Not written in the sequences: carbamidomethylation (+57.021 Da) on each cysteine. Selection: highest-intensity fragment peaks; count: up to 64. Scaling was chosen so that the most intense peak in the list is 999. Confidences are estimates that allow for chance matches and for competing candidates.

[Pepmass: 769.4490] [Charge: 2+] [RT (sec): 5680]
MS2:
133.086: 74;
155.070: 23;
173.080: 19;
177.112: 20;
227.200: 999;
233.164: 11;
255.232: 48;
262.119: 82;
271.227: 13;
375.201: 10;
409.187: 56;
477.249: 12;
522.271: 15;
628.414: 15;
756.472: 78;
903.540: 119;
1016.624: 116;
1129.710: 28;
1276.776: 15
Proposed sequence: FNFILFGAVIAAVR
Est. probability: 90%
Bonds covered: 6 of 13
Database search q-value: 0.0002
Protein match: RH17559p (Tom5, Q8IRD0)
Protein positions: 24-37
Measured neutral mass: 1536.883 Da
Labelled peaks:
| m/z | ion |
|---|---|
| 628.414 | y6 |
| 756.472 | y8 |
| 903.540 | y9 |
| 1016.624 | y10 |
| 1129.710 | y11 |
| 1276.776 | y12 |
| 262.119 | b2 |
| 409.187 | b3 |
| 522.271 | b4 |
| 375.201 | int. NFI |

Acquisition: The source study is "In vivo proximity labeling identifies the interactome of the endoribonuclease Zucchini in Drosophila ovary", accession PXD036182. Taxon: Drosophila melanogaster. Experimental condition: material: ovary; extract: streptavidin-enriched biotinylated peptides. The proteins underwent trypsin digestion. Instrument = Orbitrap Eclipse; fragmentation = HCD.